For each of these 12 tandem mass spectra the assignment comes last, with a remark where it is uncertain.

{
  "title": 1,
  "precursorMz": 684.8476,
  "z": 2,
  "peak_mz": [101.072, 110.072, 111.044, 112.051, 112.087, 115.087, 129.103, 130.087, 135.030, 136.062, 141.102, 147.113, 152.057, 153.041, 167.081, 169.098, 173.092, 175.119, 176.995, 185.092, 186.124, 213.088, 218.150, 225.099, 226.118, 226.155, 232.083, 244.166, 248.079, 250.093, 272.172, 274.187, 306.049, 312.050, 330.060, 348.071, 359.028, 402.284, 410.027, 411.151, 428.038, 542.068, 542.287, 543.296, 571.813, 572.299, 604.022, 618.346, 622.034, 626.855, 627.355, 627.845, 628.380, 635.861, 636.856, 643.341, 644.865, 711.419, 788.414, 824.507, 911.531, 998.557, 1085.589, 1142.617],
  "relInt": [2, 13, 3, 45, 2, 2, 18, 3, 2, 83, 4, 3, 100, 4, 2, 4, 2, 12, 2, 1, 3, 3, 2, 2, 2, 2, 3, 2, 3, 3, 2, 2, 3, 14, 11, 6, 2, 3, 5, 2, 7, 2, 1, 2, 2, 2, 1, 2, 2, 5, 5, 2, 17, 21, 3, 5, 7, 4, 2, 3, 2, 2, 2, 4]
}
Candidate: KGSSSLT[Phospho]PEKVR
Assignment confidence: good
Calculated mass: 1367.6810 Da
Observed mass: 1367.681 Da
Order not shown by the fragments: K1-G2, S3-T7, P8-E9
Matched peaks: Imm-R-NH3 112.087; b2-NH3 169.098; y1 175.119; b2 186.124; y2 274.187; y3 402.284; y11-H3PO4^2 571.813; y5 628.380; precursor-H3PO4^2 635.861; b7-H3PO4 643.341; y6-H3PO4 711.419; y7-H3PO4 824.507; y8-H3PO4 911.531; y9-H3PO4 998.557; y10-H3PO4 1085.589; y11-H3PO4 1142.617

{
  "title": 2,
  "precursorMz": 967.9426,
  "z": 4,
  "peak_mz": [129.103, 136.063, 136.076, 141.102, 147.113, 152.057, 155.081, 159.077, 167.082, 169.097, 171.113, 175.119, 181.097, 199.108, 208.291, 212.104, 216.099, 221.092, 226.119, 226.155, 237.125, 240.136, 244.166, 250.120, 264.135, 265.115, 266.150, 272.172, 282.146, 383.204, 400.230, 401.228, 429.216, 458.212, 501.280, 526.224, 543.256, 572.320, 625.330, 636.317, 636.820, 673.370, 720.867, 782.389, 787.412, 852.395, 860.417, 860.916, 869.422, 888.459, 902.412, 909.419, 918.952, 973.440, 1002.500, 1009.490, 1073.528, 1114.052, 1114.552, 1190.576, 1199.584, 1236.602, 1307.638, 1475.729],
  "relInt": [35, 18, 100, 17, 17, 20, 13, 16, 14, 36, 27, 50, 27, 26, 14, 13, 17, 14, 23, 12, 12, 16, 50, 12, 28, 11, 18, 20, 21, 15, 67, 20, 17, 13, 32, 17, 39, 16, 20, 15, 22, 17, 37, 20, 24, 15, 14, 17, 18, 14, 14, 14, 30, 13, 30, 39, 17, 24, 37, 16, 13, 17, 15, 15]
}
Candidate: not identified
Observed mass: 3867.741 Da

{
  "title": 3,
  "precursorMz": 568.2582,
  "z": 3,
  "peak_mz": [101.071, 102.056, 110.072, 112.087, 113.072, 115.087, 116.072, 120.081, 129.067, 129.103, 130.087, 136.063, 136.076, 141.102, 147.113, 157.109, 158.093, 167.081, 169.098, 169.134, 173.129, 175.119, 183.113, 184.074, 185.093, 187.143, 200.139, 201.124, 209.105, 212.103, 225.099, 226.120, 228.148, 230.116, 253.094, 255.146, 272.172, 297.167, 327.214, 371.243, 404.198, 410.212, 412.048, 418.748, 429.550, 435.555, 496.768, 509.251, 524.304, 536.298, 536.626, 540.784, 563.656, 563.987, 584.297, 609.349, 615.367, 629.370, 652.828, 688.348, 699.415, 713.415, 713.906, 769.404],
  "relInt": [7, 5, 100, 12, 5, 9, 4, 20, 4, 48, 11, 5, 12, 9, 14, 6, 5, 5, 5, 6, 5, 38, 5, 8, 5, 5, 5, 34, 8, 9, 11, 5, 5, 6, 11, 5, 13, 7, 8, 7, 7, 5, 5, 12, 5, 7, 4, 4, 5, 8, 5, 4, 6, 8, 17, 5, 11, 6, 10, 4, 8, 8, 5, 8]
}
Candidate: GATAHSEDGGS[Phospho]PKRPR
Assignment confidence: firm
Calculated mass: 1701.7584 Da
Observed mass: 1701.753 Da
Order not shown by the fragments: G1-A2, A4-S11, P12-R14
Matched peaks: a2 101.071; Imm-E 102.056; Imm-H 110.072; Imm-R-NH3 112.087; b2 129.067; y1-H2O 157.109; y1-NH3 158.093; y1 175.119; b3-H2O 212.103; b3 230.116; y2-NH3 255.146; y2 272.172; y5^2 327.214; y8-H3PO4^2 418.748; y10-H3PO4^2 540.784; y11-H3PO4^2 584.297; y12-H3PO4^2 652.828; y13-H3PO4^2 688.348

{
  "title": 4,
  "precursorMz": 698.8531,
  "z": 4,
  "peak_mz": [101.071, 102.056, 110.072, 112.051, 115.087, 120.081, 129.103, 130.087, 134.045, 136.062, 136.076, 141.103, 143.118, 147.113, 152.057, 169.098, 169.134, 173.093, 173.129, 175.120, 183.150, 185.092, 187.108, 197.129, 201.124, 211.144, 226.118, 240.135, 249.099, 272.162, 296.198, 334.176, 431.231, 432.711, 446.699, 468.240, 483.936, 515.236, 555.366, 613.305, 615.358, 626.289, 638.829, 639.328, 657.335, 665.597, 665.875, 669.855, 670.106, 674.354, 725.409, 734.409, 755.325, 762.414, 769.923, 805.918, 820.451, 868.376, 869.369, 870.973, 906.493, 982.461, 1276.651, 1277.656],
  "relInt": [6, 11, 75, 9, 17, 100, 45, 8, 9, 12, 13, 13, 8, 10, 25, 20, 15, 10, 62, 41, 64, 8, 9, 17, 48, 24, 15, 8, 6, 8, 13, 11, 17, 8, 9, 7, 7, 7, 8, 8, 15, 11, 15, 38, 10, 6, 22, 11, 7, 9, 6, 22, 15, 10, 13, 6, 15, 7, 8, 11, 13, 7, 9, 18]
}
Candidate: unassigned
Observed mass: 2791.383 Da

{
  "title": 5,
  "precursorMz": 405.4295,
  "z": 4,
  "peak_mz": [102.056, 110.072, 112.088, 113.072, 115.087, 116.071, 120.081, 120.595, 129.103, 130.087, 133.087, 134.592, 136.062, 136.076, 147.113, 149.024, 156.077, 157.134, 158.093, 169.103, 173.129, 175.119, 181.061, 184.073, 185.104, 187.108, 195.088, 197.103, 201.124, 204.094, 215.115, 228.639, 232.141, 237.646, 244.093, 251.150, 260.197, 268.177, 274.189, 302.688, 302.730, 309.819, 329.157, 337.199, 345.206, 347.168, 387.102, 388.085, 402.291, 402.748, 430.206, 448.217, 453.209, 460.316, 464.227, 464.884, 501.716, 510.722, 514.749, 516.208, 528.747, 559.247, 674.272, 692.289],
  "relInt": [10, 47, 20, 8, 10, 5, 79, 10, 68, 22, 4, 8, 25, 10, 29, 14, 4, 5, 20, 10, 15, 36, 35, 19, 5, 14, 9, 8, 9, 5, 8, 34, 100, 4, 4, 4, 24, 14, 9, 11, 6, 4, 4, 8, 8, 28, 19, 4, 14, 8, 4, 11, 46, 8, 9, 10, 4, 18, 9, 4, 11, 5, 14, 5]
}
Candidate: KRS[Phospho]FDGRDETDGR
Assignment confidence: firm
Calculated mass: 1617.6897 Da
Observed mass: 1617.689 Da
Order not shown by the fragments: K1-F4, G6-R7, D8-E9
Matched peaks: Imm-E 102.056; Imm-R-NH3 112.088; Imm-F 120.081; b2-NH3^2 134.592; y1-NH3 158.093; y1 175.119; y2-NH3 215.115; y2 232.141; b4-H3PO4^2 251.150; b2-NH3 268.177; y3-H2O 329.157; y3 347.168; y4-H2O 430.206; y4 448.217; y8^2 453.209; y9-H2O^2 501.716; y9^2 510.722; y5-H2O 559.247; y6-H2O 674.272; y6 692.289

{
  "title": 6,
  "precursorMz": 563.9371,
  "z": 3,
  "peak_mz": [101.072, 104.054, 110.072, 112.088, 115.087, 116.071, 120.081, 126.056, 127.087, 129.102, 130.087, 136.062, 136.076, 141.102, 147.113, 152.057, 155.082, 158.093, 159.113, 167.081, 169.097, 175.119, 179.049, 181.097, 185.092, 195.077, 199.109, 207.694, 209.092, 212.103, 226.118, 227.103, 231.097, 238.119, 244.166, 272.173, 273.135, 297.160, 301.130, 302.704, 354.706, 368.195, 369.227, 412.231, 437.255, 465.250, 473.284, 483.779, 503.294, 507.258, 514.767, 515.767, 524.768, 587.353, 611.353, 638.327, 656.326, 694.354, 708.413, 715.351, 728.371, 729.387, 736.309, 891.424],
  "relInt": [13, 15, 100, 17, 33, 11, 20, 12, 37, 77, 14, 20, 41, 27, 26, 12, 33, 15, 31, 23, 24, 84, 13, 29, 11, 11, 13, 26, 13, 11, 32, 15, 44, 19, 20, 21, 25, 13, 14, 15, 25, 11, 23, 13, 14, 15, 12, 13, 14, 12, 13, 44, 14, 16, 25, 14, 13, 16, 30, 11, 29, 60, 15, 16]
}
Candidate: SVRS[Phospho]PEPQPELSQR
Assignment confidence: fair
Other contenders: S[Phospho]VRSPEPQPELSQR (speculative)
Observed mass: 1688.789 Da
Matched peaks (best match): Imm-Q 101.072; Imm-R-NH3 112.088; y1-NH3 158.093; a2 159.113; b2-H2O 169.097; y1 175.119; b7-H3PO4^2 368.195; b4-H3PO4 412.231; y4 503.294; b6-H3PO4 638.327; y6 729.387; b6 736.309

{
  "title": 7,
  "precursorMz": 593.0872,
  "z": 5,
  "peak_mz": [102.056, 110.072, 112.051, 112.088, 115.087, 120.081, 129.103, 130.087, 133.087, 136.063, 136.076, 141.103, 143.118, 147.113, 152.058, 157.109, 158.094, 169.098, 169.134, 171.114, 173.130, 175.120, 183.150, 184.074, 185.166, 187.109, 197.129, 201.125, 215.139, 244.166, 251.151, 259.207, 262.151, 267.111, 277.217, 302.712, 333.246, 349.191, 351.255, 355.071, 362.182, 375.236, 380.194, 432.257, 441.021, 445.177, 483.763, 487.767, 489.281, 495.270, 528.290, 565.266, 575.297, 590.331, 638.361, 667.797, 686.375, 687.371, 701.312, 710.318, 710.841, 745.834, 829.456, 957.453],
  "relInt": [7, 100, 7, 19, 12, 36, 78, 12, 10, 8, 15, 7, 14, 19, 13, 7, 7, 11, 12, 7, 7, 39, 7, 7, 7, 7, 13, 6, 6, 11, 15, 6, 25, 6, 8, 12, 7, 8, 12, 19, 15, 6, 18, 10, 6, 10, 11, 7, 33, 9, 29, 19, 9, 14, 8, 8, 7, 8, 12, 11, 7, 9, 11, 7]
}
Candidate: ELHIETDHPMTDAPPVLHS[Phospho]GLTGGISR with an M+1 precursor
Assignment confidence: firm
Calculated mass: 2959.3899 Da
Observed mass: 2960.400 Da (M+1 peak)
Order not shown by the fragments: E1-H3, I4-D12, P14-L21
Matched peaks: a1 102.056; Imm-H 110.072; Imm-R-NH3 112.088; y1-H2O 157.109; y1-NH3 158.094; y1 175.120; a2 215.139; y2 262.151; y3 375.236; b3 380.194; y4 432.257; internal PMTD 445.177; y10-H3PO4^2 483.763; y5 489.281; y6 590.331; y13-H3PO4^2 638.361; b12-H2O^2 701.312; b12^2 710.318; b13^2 745.834; y9-H3PO4 829.456; b8-H2O 957.453

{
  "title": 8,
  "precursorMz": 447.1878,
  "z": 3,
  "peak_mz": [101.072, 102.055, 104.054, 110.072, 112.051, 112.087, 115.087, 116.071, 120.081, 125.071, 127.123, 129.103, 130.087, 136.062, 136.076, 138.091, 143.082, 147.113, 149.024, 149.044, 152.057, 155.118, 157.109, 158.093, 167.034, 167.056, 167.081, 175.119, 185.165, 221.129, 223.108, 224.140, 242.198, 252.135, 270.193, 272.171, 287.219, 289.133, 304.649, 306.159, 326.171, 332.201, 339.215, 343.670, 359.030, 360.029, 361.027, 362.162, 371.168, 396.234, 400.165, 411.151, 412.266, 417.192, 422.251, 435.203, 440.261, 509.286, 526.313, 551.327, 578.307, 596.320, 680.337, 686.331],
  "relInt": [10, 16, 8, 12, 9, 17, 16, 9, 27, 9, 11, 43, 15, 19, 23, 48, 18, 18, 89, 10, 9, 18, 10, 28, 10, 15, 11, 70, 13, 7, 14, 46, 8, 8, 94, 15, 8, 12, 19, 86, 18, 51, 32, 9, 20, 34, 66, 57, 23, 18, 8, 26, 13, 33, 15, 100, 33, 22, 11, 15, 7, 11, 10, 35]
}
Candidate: RLS[Phospho]TSS[Phospho]IEMR
Assignment confidence: speculative
Other contenders: RLS[Phospho]TS[Phospho]SIEMR (speculative); RLSTS[Phospho]S[Phospho]IEMR (speculative); RLST[Phospho]SS[Phospho]IEMR (speculative)
Observed mass: 1338.542 Da
Matched peaks (best match): Imm-E 102.055; Imm-M 104.054; Imm-R-NH3 112.087; y1-H2O 157.109; y1-NH3 158.093; y1 175.119; a2 242.198; b2 270.193; y2-NH3 289.133; y2 306.159; b3-H3PO4 339.215; y3-H2O 417.192; y3 435.203; b4-H3PO4 440.261

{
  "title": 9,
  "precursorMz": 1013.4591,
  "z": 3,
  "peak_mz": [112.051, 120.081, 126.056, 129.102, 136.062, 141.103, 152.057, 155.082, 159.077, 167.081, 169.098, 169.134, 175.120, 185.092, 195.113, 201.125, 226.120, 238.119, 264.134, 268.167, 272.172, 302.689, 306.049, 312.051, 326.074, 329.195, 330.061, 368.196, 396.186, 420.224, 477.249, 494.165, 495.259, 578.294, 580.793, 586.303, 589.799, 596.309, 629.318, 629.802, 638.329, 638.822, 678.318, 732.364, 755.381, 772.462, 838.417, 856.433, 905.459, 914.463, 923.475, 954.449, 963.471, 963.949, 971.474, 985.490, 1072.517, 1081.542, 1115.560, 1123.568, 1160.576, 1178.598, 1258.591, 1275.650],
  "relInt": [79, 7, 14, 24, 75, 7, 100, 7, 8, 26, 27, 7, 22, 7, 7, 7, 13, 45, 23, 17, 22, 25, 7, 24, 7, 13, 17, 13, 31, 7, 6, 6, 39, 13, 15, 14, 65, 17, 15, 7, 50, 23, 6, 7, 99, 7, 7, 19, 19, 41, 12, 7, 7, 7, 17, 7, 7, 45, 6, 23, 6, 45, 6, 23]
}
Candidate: no reliable match
Observed mass: 3037.355 Da

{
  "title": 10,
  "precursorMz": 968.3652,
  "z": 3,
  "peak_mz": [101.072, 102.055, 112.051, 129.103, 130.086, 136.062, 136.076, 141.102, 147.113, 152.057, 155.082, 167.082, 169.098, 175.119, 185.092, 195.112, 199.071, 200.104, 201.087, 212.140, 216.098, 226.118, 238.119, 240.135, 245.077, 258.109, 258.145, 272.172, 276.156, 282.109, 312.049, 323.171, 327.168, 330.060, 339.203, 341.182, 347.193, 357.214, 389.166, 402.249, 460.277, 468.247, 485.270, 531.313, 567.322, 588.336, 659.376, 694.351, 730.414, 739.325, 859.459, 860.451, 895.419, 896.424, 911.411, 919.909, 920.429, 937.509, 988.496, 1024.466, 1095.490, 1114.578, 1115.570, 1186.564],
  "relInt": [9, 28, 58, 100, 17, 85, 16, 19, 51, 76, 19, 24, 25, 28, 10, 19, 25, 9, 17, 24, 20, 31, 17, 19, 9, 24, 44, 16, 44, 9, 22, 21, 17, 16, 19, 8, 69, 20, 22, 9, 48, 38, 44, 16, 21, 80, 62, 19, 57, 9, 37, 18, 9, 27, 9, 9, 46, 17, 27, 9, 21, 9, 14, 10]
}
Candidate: KVEQPS[Phospho]EDEAES[Phospho]ES[Phospho]EEEAAGALAEK with an M+1 precursor
Assignment confidence: firm
Calculated mass: 2901.0767 Da
Observed mass: 2902.074 Da (M+1 peak)
Order not shown by the fragments: K1-E3, P5-E15
Matched peaks: Imm-Q 101.072; Imm-E 102.055; y1-H2O 129.103; y1-NH3 130.086; y1 147.113; internal AAG 200.104; internal EA 201.087; internal QP 226.118; internal ED 245.077; internal EQ 258.109; y2-H2O 258.145; y2 276.156; b3-H2O 339.203; y3 347.193; b3 357.214; y4 460.277; b4-NH3 468.247; b4 485.270; y5 531.313; y6 588.336; y7 659.376; y8 730.414; y9 859.459; y9 iso1 860.451; b8-H3PO4 895.419; b8-H3PO4 iso1 896.424; y10 988.496; b9-H3PO4 1024.466; b10-H3PO4 1095.490; y12-H3PO4 1186.564

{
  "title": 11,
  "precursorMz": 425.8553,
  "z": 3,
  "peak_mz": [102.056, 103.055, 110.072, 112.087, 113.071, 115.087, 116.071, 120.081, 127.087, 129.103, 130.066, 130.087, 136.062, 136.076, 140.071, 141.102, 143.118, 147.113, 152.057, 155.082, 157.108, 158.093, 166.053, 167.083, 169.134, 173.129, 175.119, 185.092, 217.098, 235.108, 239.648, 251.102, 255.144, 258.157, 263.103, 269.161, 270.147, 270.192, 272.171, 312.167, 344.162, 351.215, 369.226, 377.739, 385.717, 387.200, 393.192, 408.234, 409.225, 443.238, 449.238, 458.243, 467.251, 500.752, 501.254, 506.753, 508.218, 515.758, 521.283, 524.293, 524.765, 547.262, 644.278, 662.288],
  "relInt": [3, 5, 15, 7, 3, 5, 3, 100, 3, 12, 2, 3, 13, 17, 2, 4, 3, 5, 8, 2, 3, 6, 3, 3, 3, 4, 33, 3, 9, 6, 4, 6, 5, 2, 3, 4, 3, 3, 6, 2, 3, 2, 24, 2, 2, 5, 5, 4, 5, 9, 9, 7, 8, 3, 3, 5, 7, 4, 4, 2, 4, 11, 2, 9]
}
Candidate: FDYGRST[Phospho]PPR
Assignment confidence: fair
Other contenders: FDYGRS[Phospho]TPPR (speculative)
Observed mass: 1274.544 Da
Matched peaks (best match): Imm-R-NH3 112.087; Imm-F 120.081; Imm-Y 136.076; y1-H2O 157.108; y1-NH3 158.093; y1 175.119; a2 235.108; y2-NH3 255.144; b2 263.103; y5-H3PO4^2 270.147; y2 272.171; y3-H2O 351.215; y3 369.226; precursor-H3PO4^3 393.192; y8-H3PO4^2 458.243; y9-H3PO4^2 515.758

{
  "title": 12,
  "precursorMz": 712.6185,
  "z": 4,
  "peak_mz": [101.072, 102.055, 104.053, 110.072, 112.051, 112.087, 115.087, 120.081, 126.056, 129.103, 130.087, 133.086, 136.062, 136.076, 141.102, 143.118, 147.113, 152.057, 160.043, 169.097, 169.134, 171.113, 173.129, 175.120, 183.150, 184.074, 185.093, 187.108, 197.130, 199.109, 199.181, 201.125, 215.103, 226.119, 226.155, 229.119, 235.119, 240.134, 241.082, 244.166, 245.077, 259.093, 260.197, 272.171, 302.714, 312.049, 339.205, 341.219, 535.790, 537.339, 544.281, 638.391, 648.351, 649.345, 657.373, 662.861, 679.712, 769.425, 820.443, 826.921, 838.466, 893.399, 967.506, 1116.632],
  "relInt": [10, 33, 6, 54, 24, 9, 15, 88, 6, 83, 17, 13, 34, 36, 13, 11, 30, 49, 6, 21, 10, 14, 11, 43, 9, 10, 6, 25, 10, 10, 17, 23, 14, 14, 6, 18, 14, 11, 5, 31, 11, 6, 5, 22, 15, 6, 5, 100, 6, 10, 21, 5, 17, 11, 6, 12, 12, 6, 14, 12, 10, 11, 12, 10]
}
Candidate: KKSVPHIS[Phospho]LPQIDEEVEEATPVPPK
Assignment confidence: fair
Other contenders: KKS[Phospho]VPHISLPQIDEEVEEATPVPPK (speculative)
Observed mass: 2846.445 Da
Matched peaks (best match): Imm-Q 101.072; Imm-E 102.055; Imm-H 110.072; b2^2 129.103; y1-NH3 130.087; y1 147.113; y3^2 171.113; y2-H2O 226.155; y2 244.166; b6^2 339.205; y3 341.219; b9^2 535.790; y5 537.339; y6 638.391; b11^2 648.351; y8-H2O 820.443; b14^2 826.921; y8 838.466; y9 967.506

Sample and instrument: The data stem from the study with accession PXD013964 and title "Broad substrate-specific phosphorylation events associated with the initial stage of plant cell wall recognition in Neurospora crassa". Organism: Neurospora crassa. The spectra were recorded on Q Exactive.